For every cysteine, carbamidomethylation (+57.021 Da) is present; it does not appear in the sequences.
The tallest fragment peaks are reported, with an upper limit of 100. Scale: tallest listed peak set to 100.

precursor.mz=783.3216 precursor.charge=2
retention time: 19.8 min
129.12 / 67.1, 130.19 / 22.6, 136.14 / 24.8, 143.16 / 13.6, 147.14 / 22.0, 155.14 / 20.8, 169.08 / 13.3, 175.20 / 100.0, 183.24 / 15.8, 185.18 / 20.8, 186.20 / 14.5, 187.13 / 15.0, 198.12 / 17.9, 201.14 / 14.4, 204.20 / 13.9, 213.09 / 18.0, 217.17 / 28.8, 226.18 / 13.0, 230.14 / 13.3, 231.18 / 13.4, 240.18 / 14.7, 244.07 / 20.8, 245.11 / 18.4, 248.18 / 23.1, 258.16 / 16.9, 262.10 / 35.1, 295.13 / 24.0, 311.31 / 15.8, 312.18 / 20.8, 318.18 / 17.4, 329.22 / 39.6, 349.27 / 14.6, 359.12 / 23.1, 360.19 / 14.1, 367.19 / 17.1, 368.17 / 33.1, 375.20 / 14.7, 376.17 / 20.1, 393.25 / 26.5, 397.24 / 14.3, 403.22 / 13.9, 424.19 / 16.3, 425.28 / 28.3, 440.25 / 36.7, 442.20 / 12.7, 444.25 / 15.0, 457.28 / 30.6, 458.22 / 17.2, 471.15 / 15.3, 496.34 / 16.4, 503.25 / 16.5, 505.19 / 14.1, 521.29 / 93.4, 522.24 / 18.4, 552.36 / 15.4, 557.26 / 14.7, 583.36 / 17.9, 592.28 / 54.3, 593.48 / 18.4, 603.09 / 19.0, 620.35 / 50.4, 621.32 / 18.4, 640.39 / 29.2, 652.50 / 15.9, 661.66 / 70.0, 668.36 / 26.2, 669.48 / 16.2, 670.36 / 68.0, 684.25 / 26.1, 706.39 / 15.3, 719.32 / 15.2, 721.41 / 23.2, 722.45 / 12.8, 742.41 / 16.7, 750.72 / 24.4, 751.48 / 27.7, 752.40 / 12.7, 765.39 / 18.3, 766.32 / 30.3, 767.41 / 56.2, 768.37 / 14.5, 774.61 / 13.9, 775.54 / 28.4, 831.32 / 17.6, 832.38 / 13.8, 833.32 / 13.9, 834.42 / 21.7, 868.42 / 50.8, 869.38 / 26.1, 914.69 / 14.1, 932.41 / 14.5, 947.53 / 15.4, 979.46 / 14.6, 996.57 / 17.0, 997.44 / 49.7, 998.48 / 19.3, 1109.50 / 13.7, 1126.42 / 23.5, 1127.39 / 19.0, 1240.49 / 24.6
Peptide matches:
#1 M[Oxidation]NNEETFYQAM[Oxidation]R [secure, 99%]
Modified residues: oxidation on M1 and oxidation on M11
Formula: C64H96N18O24S2
Theoretical neutral mass: 1564.6286 Da
Error: +0.0 ppm
Intensity explained: 20%
Backbone bonds with an ion: 9 of 11
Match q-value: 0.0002
Protein match: Hydrogenase-1 small chain (hyaA, P69739)
Protein positions: 1-12
Peak assignments: 136.14 immonium Y | 175.20 y1 | 244.07 b2-H2O | 262.10 b2 | 359.12 b3-NH3 | 375.20 y3-H2O | 376.17 b3 | 393.25 y3 | 503.25 y4-H2O | 505.19 b4 | 521.29 y4 | 522.24 y4 13C | 684.25 y5 | 774.61 parent-H2O 2+ | 831.32 y6 | 932.41 y7

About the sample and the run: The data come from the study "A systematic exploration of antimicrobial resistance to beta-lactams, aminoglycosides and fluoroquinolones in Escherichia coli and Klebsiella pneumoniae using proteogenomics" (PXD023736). Sample species: Escherichia coli. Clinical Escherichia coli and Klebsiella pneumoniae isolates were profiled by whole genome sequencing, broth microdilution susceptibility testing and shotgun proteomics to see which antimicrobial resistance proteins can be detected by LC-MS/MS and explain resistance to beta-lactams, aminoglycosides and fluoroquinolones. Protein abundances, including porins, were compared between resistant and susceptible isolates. Sample details: material: cell pellet; medium: Mueller-Hinton II broth; time: overnight culture. Digestion protease: trypsin. Fragmentation was carried out by HCD, with Orbitrap Fusion Lumos as the instrument. MS2 resolution: low (0.5 m/z tolerance).